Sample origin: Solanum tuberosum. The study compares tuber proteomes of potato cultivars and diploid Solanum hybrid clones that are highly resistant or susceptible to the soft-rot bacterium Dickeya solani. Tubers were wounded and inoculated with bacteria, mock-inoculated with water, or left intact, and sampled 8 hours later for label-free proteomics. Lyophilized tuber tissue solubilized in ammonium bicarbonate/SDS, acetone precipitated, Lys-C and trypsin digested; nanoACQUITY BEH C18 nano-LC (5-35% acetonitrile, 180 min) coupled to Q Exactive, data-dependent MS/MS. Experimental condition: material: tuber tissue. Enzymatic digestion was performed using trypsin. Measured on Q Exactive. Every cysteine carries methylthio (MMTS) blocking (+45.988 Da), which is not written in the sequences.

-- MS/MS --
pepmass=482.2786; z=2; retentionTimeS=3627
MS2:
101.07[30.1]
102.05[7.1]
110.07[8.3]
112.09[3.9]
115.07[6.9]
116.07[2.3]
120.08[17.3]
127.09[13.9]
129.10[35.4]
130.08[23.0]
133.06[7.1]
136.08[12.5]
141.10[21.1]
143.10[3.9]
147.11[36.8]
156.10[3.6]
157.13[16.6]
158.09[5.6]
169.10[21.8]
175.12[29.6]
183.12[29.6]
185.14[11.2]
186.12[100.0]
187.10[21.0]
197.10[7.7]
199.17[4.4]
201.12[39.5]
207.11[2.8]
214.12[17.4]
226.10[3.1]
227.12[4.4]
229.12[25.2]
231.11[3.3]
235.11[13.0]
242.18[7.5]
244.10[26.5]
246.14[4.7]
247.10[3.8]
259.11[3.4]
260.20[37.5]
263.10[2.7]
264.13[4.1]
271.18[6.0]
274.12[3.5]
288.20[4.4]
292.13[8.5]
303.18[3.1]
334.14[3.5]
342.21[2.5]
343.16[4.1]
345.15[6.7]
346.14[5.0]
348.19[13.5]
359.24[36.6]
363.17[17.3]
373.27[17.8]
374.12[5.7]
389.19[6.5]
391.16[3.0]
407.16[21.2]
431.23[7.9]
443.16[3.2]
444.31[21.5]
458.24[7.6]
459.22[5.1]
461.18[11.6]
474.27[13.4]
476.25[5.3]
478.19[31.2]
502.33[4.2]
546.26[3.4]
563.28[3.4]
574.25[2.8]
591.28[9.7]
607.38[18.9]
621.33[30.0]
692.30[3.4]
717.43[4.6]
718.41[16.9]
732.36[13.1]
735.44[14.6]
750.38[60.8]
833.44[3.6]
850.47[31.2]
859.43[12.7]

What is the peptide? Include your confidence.
LDQYAILK - very strong, 99%

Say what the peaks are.
130.08 y1-NH3, 136.08 imm(Y), 147.11 y1, 201.12 a2, 229.12 b2, 260.20 y2, 348.19 int. YAI, 363.17 int. QYA, 407.16 int. DQY, 476.25 int. QYAI, 478.19 int. DQYA, 574.25 b5-NH3, 591.28 b5, 607.38 y5, 718.41 y6-NH3, 735.44 y6, 833.44 y7-NH3, 850.47 y7